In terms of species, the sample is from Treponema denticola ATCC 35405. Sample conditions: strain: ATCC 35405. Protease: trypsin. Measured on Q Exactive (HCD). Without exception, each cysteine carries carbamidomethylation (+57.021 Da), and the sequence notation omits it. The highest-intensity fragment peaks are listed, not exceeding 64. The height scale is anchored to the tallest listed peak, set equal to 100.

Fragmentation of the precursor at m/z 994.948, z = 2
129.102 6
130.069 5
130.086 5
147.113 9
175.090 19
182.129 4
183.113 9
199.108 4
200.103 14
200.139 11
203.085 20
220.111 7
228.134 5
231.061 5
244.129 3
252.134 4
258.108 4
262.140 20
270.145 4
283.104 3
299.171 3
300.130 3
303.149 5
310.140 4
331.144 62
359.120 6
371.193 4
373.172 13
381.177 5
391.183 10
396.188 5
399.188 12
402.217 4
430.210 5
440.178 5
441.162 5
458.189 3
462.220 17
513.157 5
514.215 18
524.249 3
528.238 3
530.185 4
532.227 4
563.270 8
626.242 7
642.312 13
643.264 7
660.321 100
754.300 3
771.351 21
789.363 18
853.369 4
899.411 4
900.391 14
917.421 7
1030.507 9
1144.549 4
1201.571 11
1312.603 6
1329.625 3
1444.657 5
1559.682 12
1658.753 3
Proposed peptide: MAQVDDQGNLQEPTAEDK (99%)
Elemental formula: C80H129N23O34S
Intensity explained: 85%
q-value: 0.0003
Protein: Flagellar filament outer layer protein (flaA, Q73M00)
Neutral mass: 1987.881 Da
Order not shown by the fragments: M1-A2
Ion assignments: [(129.10, "y1-H2O"), (130.09, "y1-NH3"), (147.11, "y1"), (175.09, "a2"), (199.11, "internal-PT"), (200.10, "internal-AQ"), (200.14, "internal-QV-CO"), (203.09, "b2"), (228.13, "internal-QV"), (231.06, "internal-DD"), (244.13, "y2-H2O"), (252.13, "internal-PTA-H2O"), (258.11, "internal-QE"), (262.14, "y2"), (270.15, "internal-PTA"), (299.17, "internal-AQV"), (300.13, "internal-QGN"), (303.15, "a3"), (331.14, "b3"), (359.12, "internal-DDQ"), (371.19, "internal-LQE"), (373.17, "y3-H2O"), (391.18, "y3"), (399.19, "internal-EPTA"), (402.22, "a4"), (430.21, "b4"), (458.19, "internal-QVDD"), (462.22, "y4"), (514.22, "internal-PTAED"), (563.27, "y5"), (642.31, "y6-H2O"), (660.32, "y6"), (771.35, "y7-H2O"), (789.36, "y7"), (899.41, "y8-H2O"), (900.39, "y8-NH3"), (917.42, "y8"), (1030.51, "y9"), (1144.55, "y10"), (1201.57, "y11"), (1312.60, "y12-NH3"), (1329.63, "y12"), (1444.66, "y13"), (1559.68, "y14"), (1658.75, "y15")]